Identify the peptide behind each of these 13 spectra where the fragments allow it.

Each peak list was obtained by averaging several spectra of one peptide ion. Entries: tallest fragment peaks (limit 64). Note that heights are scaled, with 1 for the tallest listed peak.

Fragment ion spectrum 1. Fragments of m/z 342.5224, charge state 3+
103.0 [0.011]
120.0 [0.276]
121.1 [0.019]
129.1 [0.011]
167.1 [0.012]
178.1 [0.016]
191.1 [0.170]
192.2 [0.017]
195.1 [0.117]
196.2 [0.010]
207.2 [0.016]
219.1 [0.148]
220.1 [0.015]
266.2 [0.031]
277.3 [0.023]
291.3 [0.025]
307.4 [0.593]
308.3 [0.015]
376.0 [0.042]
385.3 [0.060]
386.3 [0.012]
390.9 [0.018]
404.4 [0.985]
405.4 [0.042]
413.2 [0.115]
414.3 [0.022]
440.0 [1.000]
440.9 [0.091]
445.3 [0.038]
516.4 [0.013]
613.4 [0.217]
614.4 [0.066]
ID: FAGHPAAQVK
Probability correct: 99%
Could also be: nothing close
Fragment annotation:
120.0 imm F
191.1 a2
219.1 b2
291.3 b6++
307.4 y6++
376.0 y7++
385.3 a4
404.4 y8++
413.2 b4
414.3 b4 iso1
440.0 y9++
445.3 y4
613.4 y6
614.4 y6 iso1

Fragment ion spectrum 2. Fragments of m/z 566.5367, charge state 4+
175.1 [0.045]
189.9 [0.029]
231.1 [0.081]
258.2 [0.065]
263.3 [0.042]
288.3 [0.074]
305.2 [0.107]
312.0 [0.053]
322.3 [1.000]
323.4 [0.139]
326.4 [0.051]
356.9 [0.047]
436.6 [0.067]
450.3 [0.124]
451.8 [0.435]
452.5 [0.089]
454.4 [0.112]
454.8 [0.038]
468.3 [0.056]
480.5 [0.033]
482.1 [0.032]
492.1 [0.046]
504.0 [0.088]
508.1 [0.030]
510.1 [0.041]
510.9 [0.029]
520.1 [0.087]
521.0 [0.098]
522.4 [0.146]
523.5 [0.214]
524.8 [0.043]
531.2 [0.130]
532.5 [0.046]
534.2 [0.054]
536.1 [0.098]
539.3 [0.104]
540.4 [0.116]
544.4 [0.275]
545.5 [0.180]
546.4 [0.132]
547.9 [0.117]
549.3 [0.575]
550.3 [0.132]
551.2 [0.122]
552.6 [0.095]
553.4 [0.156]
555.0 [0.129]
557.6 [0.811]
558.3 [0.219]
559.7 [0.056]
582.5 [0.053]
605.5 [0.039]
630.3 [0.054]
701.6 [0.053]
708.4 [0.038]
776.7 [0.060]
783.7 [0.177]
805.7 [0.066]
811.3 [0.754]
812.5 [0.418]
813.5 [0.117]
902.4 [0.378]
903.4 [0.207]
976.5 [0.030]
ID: M(+15.99)KPSPAAGAAAAGPGLGQAAGGPDAR
Probability correct: 80%
Could also be: something unlisted 20%
Fragment annotation:
175.1 y1
322.3 y7++
521.0 b12++
539.3 b5-H2O
540.4 b13-H2O++ or b5-NH3
549.3 b13++
811.3 b19++
902.4 y22++

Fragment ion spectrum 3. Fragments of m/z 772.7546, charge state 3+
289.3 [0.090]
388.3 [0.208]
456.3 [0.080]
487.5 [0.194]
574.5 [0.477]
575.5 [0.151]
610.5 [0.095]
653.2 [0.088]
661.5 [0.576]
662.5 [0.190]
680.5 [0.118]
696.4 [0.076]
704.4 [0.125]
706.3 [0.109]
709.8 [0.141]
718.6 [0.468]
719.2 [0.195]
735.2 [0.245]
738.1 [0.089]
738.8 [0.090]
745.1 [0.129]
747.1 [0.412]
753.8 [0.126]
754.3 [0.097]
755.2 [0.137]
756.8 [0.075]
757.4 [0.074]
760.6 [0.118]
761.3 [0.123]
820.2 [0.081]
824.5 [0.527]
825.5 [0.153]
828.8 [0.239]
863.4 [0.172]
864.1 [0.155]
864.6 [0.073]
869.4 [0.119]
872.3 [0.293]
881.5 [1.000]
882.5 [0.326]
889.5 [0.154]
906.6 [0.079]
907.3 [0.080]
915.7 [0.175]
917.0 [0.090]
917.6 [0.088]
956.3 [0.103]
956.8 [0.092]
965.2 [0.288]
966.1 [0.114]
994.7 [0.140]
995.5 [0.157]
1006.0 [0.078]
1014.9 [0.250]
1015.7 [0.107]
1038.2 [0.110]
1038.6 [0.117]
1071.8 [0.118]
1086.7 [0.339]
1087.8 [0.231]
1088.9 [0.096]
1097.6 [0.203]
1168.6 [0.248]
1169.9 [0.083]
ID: IQKNPVLQQVACLGYSSVVNR
Probability correct: 99%
Could also be: nothing close
Fragment annotation:
289.3 y2
388.3 y3
487.5 y4
574.5 y5
575.5 y5 iso1
610.5 b11++
661.5 y6
680.5 b6
718.6 b13++
738.1 b14-H2O++
747.1 b14++
824.5 y7
825.5 y7 iso1
828.8 b15++
872.3 b16++
881.5 y8
882.5 y8 iso1
906.6 b17-H2O++
915.7 b17++
917.0 y17++
965.2 b18++ or y18-H2O++
994.7 y9
1014.9 b19++
1038.2 y19++
1071.8 b20++
1097.6 y10
1168.6 y11

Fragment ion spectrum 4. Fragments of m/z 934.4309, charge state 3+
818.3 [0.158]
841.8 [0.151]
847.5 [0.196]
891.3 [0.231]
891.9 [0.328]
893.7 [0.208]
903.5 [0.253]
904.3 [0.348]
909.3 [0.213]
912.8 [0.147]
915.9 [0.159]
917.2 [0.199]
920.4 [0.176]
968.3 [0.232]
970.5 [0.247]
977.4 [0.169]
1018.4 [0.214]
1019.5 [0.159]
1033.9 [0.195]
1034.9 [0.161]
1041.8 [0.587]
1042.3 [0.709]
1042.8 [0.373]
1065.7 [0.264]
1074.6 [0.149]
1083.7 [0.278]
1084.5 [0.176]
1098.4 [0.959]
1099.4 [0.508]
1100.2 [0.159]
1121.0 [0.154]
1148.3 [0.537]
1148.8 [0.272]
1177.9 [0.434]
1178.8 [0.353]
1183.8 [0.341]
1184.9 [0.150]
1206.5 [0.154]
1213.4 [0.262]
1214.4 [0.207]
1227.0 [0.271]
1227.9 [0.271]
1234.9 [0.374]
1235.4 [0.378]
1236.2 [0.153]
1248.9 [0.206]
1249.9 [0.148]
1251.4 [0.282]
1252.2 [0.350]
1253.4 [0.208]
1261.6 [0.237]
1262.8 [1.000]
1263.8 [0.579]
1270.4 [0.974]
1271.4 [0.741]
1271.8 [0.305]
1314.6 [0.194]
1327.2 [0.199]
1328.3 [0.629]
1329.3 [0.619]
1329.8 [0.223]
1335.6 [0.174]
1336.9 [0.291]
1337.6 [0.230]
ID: FLSSAVISSEPSEMALGTSSAGADSEDR
Probability correct: 90%
Could also be: nothing close
Fragment annotation:
904.3 b18++
1042.3 y21++
1148.3 y23++ or b24++

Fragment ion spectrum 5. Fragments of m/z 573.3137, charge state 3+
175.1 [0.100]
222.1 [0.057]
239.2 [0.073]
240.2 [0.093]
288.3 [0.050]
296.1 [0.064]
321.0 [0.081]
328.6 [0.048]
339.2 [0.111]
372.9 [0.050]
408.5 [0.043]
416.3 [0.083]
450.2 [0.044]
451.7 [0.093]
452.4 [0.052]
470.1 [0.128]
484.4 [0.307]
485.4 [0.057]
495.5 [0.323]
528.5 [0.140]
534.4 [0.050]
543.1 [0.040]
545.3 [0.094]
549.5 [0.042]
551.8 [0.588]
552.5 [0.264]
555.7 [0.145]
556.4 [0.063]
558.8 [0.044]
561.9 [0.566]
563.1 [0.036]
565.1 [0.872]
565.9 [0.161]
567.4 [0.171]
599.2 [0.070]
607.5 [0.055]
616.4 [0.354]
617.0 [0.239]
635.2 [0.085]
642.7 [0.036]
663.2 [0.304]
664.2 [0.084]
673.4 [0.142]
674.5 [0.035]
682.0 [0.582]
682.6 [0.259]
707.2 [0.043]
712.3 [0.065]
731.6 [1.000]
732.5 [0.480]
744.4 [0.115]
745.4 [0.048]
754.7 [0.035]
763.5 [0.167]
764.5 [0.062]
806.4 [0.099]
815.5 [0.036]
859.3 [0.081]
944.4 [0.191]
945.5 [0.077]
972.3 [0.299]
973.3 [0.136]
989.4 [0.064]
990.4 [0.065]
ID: QKVMELSSAAQEKIR
Probability correct: 99%
Could also be: nothing close
Fragment annotation:
175.1 y1
239.2 b2-H2O
240.2 b2-NH3
288.3 y2
339.2 b3-NH3
372.9 y6++
416.3 y3
451.7 y8++
495.5 y9++
545.3 y4
551.8 y10++
567.4 precursor-H2O+++
599.2 b5-NH3
616.4 b5 or y11++
673.4 y5
674.5 y5 iso1
682.0 y12++
712.3 b6-NH3
731.6 y13++
744.4 y6
745.4 y6 iso1
763.5 b14-H2O++
815.5 y7
989.4 y9

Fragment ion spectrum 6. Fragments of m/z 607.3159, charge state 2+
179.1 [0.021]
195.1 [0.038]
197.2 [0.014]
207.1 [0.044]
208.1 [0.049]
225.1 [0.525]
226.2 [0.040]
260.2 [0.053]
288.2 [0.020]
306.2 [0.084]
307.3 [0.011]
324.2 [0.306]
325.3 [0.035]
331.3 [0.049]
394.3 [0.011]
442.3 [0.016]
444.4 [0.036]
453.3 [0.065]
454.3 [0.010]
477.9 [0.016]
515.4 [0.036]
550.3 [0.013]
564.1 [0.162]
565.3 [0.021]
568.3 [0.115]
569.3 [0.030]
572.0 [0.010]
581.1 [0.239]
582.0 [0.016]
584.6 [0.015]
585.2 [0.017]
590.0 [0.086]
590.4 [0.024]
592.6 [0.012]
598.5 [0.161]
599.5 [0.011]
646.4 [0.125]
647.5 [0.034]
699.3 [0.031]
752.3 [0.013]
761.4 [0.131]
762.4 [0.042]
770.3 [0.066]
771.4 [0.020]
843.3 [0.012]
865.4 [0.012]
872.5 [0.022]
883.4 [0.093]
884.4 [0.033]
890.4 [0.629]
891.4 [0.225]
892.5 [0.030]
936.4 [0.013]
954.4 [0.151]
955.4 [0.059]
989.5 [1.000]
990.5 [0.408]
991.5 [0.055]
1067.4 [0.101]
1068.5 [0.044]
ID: SHVEDMALALK
Probability correct: 99%
Could also be: nothing close
Fragment annotation:
207.1 b2-H2O
208.1 b2-NH3
225.1 b2
260.2 y2
306.2 b3-H2O
324.2 b3
331.3 y3
444.4 y4
453.3 b4
454.3 b4 iso1
515.4 y5
564.1 y10++
568.3 b5
569.3 b5 iso1
598.5 precursor-H2O++
646.4 y6
647.5 y6 iso1
699.3 b6
752.3 b7-H2O
761.4 y7
762.4 y7 iso1
770.3 b7
771.4 b7 iso1
865.4 b8-H2O
872.5 y8-H2O
883.4 b8
884.4 b8 iso1
890.4 y8
891.4 y8 iso1
936.4 b9-H2O
954.4 b9
955.4 b9 iso1
989.5 y9
990.5 y9 iso1
1067.4 b10
1068.5 b10 iso1

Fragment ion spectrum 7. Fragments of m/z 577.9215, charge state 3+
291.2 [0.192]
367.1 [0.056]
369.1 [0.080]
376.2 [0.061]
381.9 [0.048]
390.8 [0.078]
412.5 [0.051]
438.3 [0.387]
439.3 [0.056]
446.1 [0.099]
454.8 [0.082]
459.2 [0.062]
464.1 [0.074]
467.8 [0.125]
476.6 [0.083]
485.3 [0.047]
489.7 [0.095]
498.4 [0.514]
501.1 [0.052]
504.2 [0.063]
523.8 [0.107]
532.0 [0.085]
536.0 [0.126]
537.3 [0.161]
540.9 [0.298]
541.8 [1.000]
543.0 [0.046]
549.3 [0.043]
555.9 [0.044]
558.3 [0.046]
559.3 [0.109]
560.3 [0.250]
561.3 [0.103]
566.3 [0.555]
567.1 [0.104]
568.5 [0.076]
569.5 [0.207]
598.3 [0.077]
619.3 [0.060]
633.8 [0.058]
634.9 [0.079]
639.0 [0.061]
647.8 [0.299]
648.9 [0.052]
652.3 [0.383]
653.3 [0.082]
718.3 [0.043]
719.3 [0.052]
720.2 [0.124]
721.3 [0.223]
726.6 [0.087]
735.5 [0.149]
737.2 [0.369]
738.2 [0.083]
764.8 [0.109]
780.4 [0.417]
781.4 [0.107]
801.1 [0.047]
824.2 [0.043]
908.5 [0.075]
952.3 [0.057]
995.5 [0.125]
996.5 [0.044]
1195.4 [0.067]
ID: MMSNLC(+57.02)SQQDVFSGK
Probability correct: 99%
Could also be: nothing close
Fragment annotation:
291.2 y3
390.8 y7++
438.3 y4
439.3 y4 iso1
454.8 y8++
464.1 b4
467.8 b8-H2O++
476.6 b8++
489.7 y9-NH3++ or y9-H2O++
498.4 y9++
532.0 b9-H2O++
537.3 y5
540.9 b9++
549.3 a5
559.3 b5-H2O
560.3 b5-NH3
561.3 b5-NH3 iso1
569.5 y10-H2O++
598.3 b10++
634.9 y11++
647.8 b11++
652.3 y6
653.3 y6 iso1
719.3 b6-H2O
720.2 b6-NH3
721.3 b12++
735.5 y13++
737.2 b6
738.2 b6 iso1
764.8 b13++
780.4 y7
781.4 y7 iso1
801.1 y14++
824.2 b7
908.5 y8
952.3 b8
995.5 y9
996.5 y9 iso1
1195.4 b10

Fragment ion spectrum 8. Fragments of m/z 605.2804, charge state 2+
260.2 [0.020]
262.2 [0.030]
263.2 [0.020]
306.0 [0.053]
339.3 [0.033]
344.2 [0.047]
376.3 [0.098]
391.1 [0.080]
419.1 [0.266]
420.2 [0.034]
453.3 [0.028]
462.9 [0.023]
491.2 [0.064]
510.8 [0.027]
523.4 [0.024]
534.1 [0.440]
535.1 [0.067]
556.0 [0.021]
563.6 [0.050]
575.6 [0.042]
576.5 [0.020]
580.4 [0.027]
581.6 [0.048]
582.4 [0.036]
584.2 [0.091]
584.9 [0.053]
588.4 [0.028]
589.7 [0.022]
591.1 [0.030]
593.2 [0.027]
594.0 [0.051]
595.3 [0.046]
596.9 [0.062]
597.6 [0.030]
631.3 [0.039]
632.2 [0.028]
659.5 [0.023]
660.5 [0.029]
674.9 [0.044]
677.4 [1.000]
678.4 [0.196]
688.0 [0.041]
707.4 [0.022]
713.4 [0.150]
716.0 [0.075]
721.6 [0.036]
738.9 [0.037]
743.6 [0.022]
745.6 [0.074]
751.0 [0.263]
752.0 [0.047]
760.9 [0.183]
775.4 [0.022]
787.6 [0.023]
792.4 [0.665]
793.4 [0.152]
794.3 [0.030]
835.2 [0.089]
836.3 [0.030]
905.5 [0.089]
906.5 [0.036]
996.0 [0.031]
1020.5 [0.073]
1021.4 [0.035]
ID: (+42.01)-FDIDPGFNSR
Probability correct: 99%
Could also be: nothing close
Fragment annotation:
262.2 y2
376.3 y3
523.4 y4
580.4 y5
677.4 y6
678.4 y6 iso1
775.4 y7-NH3
792.4 y7
793.4 y7 iso1
905.5 y8
906.5 y8 iso1
1020.5 y9
1021.4 y9 iso1

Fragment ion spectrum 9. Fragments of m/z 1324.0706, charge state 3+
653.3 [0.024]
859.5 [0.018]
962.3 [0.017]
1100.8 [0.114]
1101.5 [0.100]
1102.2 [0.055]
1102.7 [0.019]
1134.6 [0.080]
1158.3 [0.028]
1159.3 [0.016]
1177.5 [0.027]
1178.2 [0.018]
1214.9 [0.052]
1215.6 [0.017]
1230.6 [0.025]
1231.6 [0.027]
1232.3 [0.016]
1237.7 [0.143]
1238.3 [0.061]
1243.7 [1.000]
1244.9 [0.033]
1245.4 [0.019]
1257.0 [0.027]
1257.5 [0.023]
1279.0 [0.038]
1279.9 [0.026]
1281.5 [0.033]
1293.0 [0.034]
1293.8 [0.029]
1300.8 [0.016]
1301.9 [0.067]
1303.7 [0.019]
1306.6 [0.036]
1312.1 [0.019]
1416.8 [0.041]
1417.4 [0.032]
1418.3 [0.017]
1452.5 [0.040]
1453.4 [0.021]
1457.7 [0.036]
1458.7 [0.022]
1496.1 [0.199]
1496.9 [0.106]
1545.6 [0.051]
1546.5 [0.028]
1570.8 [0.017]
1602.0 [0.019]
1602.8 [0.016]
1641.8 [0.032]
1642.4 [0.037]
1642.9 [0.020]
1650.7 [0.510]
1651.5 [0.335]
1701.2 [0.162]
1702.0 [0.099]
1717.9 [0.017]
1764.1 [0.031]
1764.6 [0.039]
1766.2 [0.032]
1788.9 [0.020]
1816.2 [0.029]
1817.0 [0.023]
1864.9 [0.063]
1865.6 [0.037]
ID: ELPTETPLVSAYLKILGQEVAFININKELLQQVMK
Probability correct: 99%
Could also be: nothing close
Fragment annotation:
653.3 b6-H2O
1100.8 y29+++
1101.5 y19++
1158.3 y20++
1177.5 y31+++
1214.9 y21++
1230.6 y10
1237.7 y33-H2O+++ or y33-NH3+++
1243.7 y33+++
1257.5 b23++
1279.0 y22++
1416.8 y24++
1452.5 y25++
1457.7 y12
1458.7 y12 iso1
1496.1 y26++
1545.6 y27++
1650.7 y29++
1701.2 y30++
1816.2 y32++

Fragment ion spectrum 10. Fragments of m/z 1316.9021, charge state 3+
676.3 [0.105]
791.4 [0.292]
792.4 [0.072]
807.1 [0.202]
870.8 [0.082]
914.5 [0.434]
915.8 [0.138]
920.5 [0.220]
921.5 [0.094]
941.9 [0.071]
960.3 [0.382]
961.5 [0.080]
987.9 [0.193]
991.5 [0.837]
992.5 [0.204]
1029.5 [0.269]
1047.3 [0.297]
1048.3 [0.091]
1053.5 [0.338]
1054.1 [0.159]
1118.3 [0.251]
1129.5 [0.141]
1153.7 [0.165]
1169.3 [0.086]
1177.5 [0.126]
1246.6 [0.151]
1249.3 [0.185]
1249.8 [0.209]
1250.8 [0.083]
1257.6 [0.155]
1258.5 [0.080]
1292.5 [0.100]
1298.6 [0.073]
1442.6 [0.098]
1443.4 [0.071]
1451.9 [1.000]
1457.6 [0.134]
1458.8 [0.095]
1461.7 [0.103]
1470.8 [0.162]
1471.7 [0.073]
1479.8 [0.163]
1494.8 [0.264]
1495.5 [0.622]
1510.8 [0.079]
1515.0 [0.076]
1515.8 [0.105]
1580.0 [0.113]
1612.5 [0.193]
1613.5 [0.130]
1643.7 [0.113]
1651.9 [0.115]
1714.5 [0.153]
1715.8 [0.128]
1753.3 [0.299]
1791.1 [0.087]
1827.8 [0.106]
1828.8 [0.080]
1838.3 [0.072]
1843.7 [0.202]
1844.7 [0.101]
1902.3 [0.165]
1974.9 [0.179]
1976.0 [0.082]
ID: IPSASFEDLSPLAEDAAEMFSQC(+57.02)C(+57.02)DSVAEDC(+57.02)IQQK
Probability correct: 99%
Could also be: nothing close
Fragment annotation:
676.3 y5
791.4 y6
792.4 y6 iso1
807.1 y13++
914.5 y15++
920.5 y7
921.5 y7 iso1
960.3 b9
987.9 b19++ or y16++
991.5 y8
992.5 y8 iso1
1029.5 b10-H2O
1047.3 b10
1048.3 b10 iso1
1053.5 y17++
1118.3 y18++
1153.7 y19++
1169.3 b22++
1177.5 y10
1246.6 y21++
1249.3 b23++
1257.6 b12
1258.5 b12 iso1
1292.5 y11
1442.6 y25-H2O++
1451.9 y25++
1457.6 b14
1470.8 b27-H2O++
1479.8 b27++
1495.5 y26++
1515.0 b28++
1580.0 b29++
1612.5 y13
1613.5 y13 iso1
1643.7 b16
1791.1 y31++
1827.8 y15
1828.8 y15 iso1
1843.7 b18
1844.7 b18 iso1
1974.9 b19 or y16

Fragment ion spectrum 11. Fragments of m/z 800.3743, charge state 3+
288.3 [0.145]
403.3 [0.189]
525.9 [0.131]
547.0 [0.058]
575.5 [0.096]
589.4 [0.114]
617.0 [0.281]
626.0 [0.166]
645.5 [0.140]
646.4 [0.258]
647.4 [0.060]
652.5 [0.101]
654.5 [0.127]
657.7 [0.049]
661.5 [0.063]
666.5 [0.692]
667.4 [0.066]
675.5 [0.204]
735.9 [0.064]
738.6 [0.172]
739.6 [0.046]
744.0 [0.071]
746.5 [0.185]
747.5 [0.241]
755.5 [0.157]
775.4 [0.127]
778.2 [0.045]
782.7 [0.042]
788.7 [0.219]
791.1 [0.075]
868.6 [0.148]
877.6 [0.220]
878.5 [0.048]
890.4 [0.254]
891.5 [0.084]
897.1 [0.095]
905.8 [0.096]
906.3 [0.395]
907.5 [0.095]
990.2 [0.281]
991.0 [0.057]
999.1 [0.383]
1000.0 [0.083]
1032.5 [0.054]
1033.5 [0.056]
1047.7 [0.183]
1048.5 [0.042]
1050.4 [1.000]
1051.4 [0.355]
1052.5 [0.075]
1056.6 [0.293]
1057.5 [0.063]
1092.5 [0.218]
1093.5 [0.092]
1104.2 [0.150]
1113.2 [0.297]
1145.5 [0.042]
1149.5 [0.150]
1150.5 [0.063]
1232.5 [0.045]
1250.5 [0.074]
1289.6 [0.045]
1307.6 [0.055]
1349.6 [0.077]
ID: VEVLHNDVWGTVC(+57.02)DEGWDLR
Probability correct: 99%
Could also be: nothing close
Fragment annotation:
288.3 y2
403.3 y3
525.9 y8++
547.0 b9++
575.5 b10++ or y9++
589.4 y4
617.0 b11-H2O++ or y10-H2O++
626.0 y10++ or b11++
645.5 y11-H2O++
646.4 y5
647.4 y5 iso1
654.5 y11++
666.5 b12-H2O++
675.5 b12++
746.5 b13-H2O++
747.5 y12++
755.5 b13++
775.4 y6
868.6 b15-H2O++
877.6 b15++
890.4 y7
891.5 y7 iso1
897.1 b16-H2O++
906.3 b16++
999.1 b17++
1032.5 y8-H2O
1050.4 y8
1051.4 y8 iso1
1056.6 b18++
1092.5 b9
1093.5 b9 iso1
1104.2 b19-H2O++
1113.2 b19++
1149.5 y9
1250.5 y10
1289.6 y11-H2O
1307.6 y11
1349.6 b12

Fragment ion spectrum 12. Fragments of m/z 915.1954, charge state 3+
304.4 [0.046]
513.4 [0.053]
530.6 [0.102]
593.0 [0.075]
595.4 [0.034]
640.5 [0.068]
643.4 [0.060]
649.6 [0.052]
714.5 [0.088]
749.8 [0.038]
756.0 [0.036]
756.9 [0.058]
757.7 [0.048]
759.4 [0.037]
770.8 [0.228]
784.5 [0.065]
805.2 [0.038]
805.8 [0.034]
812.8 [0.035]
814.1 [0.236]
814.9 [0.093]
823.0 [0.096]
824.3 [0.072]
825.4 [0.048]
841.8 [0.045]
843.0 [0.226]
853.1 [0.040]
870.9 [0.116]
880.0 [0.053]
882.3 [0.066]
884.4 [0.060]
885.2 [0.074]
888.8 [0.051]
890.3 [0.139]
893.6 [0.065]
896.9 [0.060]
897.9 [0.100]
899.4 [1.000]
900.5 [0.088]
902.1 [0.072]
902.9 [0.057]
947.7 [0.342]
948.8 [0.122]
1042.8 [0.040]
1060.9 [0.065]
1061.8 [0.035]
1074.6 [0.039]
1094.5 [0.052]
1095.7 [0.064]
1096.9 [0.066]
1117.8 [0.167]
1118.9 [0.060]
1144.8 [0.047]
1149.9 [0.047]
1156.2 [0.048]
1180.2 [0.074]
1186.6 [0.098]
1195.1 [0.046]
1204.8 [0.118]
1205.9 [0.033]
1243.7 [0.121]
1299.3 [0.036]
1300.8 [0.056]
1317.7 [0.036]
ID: SLGKAGVRLSSKLEISGLPENAYLLK
Probability correct: 90%
Could also be: nothing close
Fragment annotation:
595.4 b7-H2O
649.6 b13++
770.8 b15++
814.1 b16++
890.3 b18-H2O++
899.4 b18++
947.7 y8
948.8 y8 iso1
1042.8 y9-H2O
1117.8 y10
1118.9 y10 iso1
1186.6 b23++
1204.8 y11
1205.9 y11 iso1
1243.7 y23++
1300.8 y12-NH3

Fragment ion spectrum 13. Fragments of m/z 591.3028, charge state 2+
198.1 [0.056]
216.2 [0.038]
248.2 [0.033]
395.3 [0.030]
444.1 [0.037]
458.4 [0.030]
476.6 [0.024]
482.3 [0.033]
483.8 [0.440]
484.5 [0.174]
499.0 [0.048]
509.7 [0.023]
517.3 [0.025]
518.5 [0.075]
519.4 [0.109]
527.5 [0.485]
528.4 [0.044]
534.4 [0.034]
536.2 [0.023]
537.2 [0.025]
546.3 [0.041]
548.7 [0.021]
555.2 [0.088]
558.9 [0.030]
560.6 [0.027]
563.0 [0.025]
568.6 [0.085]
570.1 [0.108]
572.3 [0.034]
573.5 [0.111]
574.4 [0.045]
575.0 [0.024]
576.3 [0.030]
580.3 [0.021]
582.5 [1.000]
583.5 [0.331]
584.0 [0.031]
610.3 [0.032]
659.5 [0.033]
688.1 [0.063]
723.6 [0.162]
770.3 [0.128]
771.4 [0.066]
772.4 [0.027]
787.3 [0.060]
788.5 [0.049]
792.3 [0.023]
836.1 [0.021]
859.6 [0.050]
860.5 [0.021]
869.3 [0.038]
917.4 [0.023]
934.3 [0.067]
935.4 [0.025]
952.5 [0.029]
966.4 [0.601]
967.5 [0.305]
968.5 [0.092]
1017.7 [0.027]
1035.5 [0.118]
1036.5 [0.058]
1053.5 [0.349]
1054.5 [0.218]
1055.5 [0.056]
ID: KSPVC(+57.02)QSFTK
Probability correct: 99%
Could also be: nothing close
Fragment annotation:
198.1 b2-H2O
216.2 b2
248.2 y2
482.3 y4
483.8 y8++
527.5 y9++
555.2 b5-NH3
572.3 b5
582.5 precursor-H2O++
610.3 y5
770.3 y6
771.4 y6 iso1
787.3 b7
869.3 y7
917.4 b8-NH3
934.3 b8
935.4 b8 iso1
966.4 y8
967.5 y8 iso1
1035.5 b9
1053.5 y9
1054.5 y9 iso1

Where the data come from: In terms of species, the sample is from Gallus gallus. These are CID spectra. Fragment masses are of low resolution, good to about 0.5 m/z.